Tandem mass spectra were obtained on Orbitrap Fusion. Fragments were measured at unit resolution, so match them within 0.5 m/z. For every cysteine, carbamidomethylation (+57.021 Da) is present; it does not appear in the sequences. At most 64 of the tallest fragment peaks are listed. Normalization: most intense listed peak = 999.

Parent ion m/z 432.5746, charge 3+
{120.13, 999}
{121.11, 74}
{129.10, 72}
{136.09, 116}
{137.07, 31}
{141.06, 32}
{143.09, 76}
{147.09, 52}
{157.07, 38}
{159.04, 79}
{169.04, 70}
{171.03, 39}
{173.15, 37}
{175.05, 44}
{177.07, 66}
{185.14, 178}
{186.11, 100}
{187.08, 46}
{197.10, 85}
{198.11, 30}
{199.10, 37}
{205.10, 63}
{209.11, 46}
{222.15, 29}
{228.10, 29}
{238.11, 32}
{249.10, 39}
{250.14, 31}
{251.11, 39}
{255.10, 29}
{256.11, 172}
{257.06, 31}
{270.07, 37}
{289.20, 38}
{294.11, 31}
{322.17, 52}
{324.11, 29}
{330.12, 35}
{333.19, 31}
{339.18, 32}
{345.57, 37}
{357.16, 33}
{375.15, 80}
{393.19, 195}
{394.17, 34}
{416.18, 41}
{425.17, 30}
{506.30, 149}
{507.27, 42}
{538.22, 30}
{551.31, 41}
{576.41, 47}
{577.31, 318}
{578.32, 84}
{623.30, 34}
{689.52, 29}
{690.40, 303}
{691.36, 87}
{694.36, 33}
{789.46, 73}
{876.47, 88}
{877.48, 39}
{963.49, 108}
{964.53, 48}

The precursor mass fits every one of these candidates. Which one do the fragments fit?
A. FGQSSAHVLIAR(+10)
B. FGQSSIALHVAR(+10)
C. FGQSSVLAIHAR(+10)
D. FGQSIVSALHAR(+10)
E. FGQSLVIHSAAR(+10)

Option: C; peptide: FGQSSVLAIHAR(+10). Matched b and y ion counts: 9 for A, 10 for B, 14 for C, 11 for D and 7 for E.

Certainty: 99%
Peak annotations: {"185.14": "y1", "256.11": "y2", "393.19": "y3", "197.10": "y3++", "506.30": "y4", "577.31": "y5", "690.40": "y6", "789.46": "y7", "876.47": "y8", "963.49": "y9", "205.10": "b2", "333.19": "b3", "238.11": "y2-H2O", "375.15": "y3-H2O", "177.07": "a2", "120.13": "immonium F", "394.17": "y3 isotope", "578.32": "y5 isotope", "691.36": "y6 isotope", "877.48": "y8 isotope", "964.53": "y9 isotope"}